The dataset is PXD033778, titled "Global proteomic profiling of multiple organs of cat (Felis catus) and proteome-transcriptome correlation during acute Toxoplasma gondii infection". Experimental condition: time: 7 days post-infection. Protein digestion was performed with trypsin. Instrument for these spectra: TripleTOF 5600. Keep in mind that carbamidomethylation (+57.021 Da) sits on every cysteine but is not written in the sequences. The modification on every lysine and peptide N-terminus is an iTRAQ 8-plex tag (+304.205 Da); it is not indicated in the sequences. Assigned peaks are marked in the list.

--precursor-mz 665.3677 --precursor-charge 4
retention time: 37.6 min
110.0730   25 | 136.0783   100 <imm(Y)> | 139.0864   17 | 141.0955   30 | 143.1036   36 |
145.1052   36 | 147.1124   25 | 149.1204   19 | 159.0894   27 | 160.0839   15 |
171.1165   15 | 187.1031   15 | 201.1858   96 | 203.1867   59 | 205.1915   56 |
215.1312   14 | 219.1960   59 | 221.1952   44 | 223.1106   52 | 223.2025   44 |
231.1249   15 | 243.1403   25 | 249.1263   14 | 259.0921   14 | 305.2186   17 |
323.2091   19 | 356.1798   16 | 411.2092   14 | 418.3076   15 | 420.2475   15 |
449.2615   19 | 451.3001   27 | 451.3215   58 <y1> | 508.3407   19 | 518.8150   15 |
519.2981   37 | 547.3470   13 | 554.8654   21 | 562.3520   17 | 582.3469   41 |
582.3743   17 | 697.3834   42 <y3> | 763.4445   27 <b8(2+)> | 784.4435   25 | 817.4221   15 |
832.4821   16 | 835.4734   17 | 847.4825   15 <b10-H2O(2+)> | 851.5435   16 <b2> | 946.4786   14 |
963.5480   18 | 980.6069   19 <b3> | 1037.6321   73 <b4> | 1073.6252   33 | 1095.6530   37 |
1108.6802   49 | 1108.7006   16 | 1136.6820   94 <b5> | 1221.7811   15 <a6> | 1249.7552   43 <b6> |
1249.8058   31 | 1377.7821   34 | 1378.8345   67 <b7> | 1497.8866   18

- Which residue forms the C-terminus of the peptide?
  Lysine (K).

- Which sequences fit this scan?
  #1 KNEGVIEFVSYSDMK	0.99

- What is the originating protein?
  RRM domain-containing protein (SRSF4, A0ABI8A253), residues 140 to 154.